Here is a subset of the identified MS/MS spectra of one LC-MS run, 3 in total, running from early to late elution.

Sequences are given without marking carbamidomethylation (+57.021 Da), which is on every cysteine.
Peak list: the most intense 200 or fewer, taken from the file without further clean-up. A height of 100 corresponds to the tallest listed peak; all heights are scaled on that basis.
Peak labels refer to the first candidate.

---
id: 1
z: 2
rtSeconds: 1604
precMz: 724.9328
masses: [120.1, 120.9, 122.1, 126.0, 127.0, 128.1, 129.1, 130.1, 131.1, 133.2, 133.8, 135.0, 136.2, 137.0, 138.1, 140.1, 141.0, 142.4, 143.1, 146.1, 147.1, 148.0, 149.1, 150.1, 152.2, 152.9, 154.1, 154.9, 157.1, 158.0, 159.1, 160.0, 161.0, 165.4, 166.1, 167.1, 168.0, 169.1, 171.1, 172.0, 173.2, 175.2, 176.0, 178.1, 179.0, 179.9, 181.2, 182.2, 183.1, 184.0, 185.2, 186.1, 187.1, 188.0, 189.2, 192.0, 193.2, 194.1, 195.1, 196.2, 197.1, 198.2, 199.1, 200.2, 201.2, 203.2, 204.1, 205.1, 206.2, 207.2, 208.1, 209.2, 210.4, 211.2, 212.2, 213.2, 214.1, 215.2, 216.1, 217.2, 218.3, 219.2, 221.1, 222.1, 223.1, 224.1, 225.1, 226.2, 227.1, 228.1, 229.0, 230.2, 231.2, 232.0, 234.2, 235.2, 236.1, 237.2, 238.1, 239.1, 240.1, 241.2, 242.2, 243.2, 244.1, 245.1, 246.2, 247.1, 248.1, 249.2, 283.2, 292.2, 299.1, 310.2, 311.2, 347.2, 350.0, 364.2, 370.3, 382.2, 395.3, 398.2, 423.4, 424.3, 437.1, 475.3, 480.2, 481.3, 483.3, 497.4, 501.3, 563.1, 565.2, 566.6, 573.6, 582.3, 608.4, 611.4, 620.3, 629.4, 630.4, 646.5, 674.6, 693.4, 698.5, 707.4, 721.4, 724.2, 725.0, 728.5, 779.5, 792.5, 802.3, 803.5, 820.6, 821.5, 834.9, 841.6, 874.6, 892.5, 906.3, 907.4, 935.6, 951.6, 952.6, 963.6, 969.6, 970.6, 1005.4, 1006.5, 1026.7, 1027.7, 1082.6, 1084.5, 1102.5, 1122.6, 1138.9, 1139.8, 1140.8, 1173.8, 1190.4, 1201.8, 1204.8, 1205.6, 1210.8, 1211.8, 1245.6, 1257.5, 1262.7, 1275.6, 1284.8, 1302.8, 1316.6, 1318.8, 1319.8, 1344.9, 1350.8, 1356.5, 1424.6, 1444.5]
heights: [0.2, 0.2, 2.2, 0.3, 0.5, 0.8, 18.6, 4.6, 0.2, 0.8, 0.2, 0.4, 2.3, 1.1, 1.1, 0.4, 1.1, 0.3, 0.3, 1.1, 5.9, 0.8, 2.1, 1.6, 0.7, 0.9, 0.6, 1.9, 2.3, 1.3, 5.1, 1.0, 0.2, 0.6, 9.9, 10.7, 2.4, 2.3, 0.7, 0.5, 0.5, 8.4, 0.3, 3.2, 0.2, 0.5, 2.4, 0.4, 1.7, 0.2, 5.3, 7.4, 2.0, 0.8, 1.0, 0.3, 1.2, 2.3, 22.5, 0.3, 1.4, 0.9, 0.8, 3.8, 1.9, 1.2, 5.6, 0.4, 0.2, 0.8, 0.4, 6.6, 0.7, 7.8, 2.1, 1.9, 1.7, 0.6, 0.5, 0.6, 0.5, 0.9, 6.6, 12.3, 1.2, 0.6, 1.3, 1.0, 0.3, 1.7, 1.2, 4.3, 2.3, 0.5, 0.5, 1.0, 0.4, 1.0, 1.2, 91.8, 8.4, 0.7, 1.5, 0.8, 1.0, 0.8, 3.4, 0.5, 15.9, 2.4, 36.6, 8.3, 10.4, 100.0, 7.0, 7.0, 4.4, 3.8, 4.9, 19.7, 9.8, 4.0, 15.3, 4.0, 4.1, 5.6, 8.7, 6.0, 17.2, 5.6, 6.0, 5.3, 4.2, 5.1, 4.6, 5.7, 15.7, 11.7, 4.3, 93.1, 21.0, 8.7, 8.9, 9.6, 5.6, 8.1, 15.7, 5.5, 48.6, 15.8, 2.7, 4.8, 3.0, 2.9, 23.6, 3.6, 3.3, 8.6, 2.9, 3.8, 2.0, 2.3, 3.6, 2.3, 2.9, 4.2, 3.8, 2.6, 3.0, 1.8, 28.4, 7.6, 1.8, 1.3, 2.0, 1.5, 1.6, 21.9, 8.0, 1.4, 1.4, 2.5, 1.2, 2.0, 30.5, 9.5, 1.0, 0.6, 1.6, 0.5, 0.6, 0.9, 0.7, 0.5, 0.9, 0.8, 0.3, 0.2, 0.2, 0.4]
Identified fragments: 129.1 (y1-H2O); 147.1 (y1); 211.2 (a2); 221.1 (b2-H2O); 230.2 (y2-H2O); 239.1 (b2); 248.1 (y2); 292.2 (b3-H2O); 310.2 (b3); 347.2 (y3); 395.3 (a4); 423.4 (b4); 424.3 (b4 isotope); 475.3 (y4); 480.2 (b5); 608.4 (b6); 611.4 (y6-H2O); 629.4 (y6); 630.4 (y6 isotope); 674.6 (y13++); 693.4 (a7); 721.4 (b7); 728.5 (y7); 792.5 (a8); 820.6 (b8); 821.5 (b8 isotope); 841.6 (y8); 951.6 (y9-H2O); 952.6 (y9-NH3); 969.6 (y9); 970.6 (y9 isotope); 1026.7 (y10); 1027.7 (y10 isotope); 1139.8 (y11); 1140.8 (y11 isotope); 1201.8 (b12); 1210.8 (y12); 1211.8 (y12 isotope)
Best hit: THAIGQIVPGKVTK
Probability correct: 99%
Explained intensity: 57%
Cleavages seen: 12 of 13
Order not shown by the fragments: P9-G10

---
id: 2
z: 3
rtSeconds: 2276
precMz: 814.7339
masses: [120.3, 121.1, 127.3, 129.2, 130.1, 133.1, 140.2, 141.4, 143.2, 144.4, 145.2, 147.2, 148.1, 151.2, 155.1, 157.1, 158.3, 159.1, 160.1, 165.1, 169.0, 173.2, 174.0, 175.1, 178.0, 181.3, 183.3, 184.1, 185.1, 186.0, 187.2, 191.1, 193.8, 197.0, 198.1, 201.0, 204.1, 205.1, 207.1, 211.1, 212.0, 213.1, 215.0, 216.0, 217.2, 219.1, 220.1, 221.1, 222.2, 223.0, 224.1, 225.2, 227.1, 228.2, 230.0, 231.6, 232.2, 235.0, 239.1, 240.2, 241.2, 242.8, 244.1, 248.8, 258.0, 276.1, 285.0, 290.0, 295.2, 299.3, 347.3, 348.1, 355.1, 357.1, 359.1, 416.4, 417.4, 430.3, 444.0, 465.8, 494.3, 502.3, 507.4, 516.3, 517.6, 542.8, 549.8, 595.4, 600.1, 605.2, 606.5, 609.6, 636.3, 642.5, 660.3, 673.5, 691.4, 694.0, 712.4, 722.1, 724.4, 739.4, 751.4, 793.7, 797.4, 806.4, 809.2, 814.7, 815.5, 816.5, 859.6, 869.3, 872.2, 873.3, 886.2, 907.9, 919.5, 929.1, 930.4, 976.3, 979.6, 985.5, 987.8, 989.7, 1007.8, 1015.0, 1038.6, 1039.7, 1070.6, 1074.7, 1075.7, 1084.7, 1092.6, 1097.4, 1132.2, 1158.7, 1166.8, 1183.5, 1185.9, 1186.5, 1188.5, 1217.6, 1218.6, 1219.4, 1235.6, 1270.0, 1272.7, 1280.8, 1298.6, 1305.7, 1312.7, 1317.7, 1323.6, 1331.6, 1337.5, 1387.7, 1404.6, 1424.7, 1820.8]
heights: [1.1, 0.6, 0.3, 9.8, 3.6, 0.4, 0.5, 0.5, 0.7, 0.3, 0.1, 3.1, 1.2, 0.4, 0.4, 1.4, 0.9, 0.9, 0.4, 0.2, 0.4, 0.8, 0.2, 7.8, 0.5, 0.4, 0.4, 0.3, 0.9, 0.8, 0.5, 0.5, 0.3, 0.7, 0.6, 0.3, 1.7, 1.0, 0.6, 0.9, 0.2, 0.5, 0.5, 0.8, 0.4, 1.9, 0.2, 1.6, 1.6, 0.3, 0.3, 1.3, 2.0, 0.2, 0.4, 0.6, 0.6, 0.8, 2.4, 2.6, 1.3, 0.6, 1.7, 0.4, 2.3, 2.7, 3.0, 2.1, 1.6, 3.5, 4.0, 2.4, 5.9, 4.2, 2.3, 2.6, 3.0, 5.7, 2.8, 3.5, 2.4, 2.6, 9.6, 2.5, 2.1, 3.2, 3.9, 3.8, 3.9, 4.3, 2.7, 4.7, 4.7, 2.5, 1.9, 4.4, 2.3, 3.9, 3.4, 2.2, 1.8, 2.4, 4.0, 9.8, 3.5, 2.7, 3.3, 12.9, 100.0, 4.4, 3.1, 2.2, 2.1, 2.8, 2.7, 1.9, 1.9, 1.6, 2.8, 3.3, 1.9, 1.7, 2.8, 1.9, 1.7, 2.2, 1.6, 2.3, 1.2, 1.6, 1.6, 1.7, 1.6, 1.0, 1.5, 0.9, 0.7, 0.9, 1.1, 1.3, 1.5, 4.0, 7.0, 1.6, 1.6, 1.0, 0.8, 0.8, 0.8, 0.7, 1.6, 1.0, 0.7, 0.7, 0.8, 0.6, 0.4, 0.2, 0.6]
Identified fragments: 120.3 (imm(F)); 129.2 (a1 or y1-H2O); 147.2 (y1); 276.1 (y2); 347.3 (y3); 357.1 (b6++); 417.4 (b3); 430.3 (b7++); 465.8 (b8++); 494.3 (y4); 516.3 (b9++); 609.6 (b11++); 636.3 (y6); 673.5 (b12++); 712.4 (b6); 809.2 (parent-H2O+++); 859.6 (b7); 930.4 (b8); 1039.7 (b19-H2O++); 1097.4 (y10); 1217.6 (b11); 1323.6 (y12-NH3)
Best hit: RLFHSAFATADQKEGM[Oxidation]AAFAEK
Probability correct: 99%
Explained intensity: 18%
Cleavages seen: 12 of 21
Order not shown by the fragments: R1-F3, H4-A6, A10-D11, K13-M16

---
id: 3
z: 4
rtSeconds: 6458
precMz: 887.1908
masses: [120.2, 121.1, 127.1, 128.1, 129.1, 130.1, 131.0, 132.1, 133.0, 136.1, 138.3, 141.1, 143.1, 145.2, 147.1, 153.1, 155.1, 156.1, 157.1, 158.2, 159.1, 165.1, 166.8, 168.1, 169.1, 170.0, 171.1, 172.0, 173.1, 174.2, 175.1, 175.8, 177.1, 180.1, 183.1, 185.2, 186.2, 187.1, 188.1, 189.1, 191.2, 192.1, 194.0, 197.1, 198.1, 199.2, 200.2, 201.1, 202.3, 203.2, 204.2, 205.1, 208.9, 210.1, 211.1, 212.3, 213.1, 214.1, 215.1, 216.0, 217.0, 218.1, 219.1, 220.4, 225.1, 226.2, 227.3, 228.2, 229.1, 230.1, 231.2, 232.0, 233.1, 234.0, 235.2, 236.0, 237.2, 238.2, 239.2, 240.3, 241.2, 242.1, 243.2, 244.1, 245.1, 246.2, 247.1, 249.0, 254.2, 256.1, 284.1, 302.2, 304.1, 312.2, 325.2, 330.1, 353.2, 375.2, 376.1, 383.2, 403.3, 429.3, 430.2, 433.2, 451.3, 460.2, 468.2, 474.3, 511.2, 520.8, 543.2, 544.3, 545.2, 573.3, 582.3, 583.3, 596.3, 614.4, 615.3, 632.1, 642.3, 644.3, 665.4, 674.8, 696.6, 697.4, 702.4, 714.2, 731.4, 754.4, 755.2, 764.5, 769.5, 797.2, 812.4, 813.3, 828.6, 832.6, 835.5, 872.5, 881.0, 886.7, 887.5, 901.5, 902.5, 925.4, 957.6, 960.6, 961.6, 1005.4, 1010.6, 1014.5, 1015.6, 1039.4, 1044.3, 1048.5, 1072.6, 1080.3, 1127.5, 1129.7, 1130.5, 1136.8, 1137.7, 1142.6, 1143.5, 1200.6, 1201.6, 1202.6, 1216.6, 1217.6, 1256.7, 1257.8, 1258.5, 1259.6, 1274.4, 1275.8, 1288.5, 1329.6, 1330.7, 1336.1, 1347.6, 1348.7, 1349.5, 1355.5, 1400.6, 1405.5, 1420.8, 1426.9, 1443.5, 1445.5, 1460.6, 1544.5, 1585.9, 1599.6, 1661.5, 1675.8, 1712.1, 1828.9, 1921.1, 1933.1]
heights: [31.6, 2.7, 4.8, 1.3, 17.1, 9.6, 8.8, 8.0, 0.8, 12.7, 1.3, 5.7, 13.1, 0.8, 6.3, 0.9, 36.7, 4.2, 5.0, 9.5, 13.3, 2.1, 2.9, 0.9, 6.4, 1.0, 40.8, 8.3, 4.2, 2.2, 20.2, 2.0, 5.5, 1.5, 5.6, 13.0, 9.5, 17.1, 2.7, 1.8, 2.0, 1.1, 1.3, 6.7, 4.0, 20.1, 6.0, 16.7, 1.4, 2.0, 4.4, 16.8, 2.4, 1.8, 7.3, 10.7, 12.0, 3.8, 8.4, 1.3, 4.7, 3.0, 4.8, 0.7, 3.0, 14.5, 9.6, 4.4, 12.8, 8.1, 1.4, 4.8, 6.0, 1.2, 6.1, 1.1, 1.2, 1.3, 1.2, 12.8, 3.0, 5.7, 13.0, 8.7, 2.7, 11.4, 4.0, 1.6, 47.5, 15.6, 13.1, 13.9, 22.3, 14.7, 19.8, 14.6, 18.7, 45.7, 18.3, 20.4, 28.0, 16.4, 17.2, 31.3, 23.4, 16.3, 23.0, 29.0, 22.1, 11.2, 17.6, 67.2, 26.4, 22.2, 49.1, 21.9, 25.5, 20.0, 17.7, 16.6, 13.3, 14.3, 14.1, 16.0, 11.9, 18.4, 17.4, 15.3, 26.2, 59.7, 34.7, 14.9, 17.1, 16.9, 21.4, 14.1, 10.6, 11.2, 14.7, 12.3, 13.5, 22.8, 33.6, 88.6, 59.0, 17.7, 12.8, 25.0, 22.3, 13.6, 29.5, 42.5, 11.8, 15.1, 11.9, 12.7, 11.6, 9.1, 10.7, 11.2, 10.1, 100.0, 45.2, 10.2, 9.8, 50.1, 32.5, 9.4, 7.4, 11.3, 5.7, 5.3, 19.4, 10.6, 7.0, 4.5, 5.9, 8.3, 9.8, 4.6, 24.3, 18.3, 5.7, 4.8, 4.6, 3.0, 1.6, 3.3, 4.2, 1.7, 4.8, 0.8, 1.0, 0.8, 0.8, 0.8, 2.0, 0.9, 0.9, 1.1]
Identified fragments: 120.2 (imm(F)); 157.1 (y1-H2O); 171.1 (a2); 175.1 (y1); 199.2 (b2); 229.1 (y2-NH3); 246.2 (y2); 256.1 (b3 or y5++); 375.2 (a4); 383.2 (y3); 403.3 (b4); 451.3 (y9++); 474.3 (a5); 511.2 (y5); 582.3 (y6); 583.3 (y6 isotope); 642.3 (b7-H2O); 697.4 (y7); 731.4 (b8); 754.4 (y8); 755.2 (y8 isotope); 828.6 (b9); 901.5 (y9); 902.5 (y9 isotope); 1014.5 (y10); 1015.6 (y10 isotope); 1048.5 (y33+++); 1200.6 (y12); 1256.7 (b14-H2O); 1257.8 (b14-H2O isotope); 1330.7 (y27++ or y13-NH3); 1347.6 (y13); 1348.7 (y13 isotope); 1443.5 (y30++); 1460.6 (y14)
Best hit: VVGFVASAPGFGGQPGVVNGASELFGEIFGDAGAHAR as its M+1 isotope
Probability correct: 90%
Explained intensity: 33%
Cleavages seen: 17 of 36
Order not shown by the fragments: G3-F4, V5-S7, G10-E23, G26-E27, G33-A34

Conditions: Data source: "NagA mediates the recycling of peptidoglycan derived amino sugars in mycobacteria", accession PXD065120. Sample from Mycolicibacterium smegmatis. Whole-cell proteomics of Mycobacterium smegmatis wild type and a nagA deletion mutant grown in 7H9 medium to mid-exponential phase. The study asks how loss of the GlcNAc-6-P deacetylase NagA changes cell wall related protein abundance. Sample details: material: whole cells; medium: Middlebrook 7H9; time: mid-exponential phase (OD600 0.8); genotype: nagA deletion mutant. Digestion of the proteins employed trypsin. Acquired on Orbitrap Fusion. Low-resolution MS/MS; allow 0.5 m/z on fragment masses.